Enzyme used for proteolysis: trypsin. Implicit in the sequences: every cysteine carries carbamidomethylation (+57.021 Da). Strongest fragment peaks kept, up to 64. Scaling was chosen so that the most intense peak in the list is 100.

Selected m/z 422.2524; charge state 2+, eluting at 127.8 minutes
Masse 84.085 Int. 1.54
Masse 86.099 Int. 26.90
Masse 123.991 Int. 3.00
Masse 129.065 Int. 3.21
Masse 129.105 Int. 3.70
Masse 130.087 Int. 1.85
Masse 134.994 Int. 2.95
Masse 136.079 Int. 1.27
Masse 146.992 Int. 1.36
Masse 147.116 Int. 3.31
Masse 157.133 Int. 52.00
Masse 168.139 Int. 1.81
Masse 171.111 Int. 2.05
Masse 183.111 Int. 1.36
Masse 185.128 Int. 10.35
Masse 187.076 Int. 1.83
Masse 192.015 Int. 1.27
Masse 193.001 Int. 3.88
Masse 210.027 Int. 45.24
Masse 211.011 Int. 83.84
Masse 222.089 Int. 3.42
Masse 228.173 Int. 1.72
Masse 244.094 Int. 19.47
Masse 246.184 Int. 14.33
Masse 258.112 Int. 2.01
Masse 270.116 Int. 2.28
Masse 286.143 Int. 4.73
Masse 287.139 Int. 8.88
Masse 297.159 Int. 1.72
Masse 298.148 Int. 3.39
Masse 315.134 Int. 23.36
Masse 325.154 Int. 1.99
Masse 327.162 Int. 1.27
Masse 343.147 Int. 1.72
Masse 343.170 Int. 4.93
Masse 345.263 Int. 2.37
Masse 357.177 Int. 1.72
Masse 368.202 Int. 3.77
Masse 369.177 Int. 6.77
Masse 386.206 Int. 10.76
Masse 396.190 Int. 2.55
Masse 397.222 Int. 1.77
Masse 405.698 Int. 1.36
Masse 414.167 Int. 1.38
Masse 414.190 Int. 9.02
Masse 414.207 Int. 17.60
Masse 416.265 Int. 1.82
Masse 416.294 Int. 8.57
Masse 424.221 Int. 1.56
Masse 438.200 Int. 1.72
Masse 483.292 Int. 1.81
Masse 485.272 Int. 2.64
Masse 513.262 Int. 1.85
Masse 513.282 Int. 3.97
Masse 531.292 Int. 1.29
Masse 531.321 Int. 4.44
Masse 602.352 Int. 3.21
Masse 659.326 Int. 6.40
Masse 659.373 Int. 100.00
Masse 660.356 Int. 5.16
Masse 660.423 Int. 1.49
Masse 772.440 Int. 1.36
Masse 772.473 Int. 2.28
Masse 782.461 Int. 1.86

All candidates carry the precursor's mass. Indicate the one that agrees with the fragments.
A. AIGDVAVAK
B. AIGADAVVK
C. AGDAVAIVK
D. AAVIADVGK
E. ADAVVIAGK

Candidate B, AIGADAVVK. A count of matched b and y ions gives 6 for A, 9 for B, 7 for C, 3 for D and 5 for E.

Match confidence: almost certain, 99%
Peaks accounted for:
| m/z | ion |
|---|---|
| 147.116 | y1 |
| 246.184 | y2 |
| 345.263 | y3 |
| 416.294 | y4 |
| 531.321 | y5 |
| 602.352 | y6 |
| 659.373 | y7 |
| 772.440 | y8 |
| 185.128 | b2 |
| 129.105 | y1-H2O |
| 130.087 | y1-NH3 |
| 228.173 | y2-H2O |
| 157.133 | a2 |
| 129.065 | internal GA |
| 171.111 | internal IG |
| 187.076 | internal AD |
| 244.094 | internal GAD |
| 258.112 | internal ADA |
| 286.143 | internal DAV |
| 315.134 | internal GADA |
| 357.177 | internal IGAD |
| 86.099 | imm L/I |